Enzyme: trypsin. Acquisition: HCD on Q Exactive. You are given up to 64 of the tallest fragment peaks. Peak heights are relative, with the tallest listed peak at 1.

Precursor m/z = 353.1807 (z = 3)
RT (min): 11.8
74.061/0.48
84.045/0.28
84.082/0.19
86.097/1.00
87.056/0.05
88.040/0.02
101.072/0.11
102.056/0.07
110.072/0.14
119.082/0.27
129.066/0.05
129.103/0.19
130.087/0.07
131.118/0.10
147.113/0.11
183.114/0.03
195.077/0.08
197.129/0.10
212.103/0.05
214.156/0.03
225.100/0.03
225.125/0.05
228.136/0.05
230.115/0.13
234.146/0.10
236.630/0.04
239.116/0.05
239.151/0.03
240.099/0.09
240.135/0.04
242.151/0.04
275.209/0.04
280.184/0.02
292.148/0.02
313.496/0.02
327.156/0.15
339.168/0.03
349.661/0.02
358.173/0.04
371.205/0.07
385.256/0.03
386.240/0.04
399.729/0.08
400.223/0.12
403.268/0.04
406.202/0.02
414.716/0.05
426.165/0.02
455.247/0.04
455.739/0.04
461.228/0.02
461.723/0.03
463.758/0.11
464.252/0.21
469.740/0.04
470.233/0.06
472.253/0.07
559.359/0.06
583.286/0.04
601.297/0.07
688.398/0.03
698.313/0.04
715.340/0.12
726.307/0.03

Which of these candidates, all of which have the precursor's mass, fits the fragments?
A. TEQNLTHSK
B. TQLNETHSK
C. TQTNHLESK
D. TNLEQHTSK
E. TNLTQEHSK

Result: B, TQLNETHSK. Count the b and y ions that match: 6 for A, 11 for B, 5 for C, 5 for D and 4 for E.

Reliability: firm, 99%
Fragment matches: 74.061 y1++, 84.045 imm(E-H2O), 84.082 imm(K-NH3), 86.097 imm(L/I), 87.056 imm(N), 101.072 imm(Q), 102.056 imm(E), 110.072 imm(H), 129.103 y1-H2O, 130.087 y1-NH3, 147.113 y1, 212.103 b2-H2O, 214.156 int. QL-CO, 225.100 int. HS, 228.136 int. LN, 230.115 b2, 234.146 y2, 236.630 y4++, 239.116 int. TH, 242.151 int. QL, 292.148 y5-H2O++, 349.661 y6-NH3++, 358.173 y6++, 371.205 y3, 406.202 y7-NH3++, 414.716 y7++, 469.740 y8-H2O++, 470.233 y8-NH3++, 472.253 y4, 583.286 y5-H2O, 601.297 y5, 698.313 y6-NH3, 715.340 y6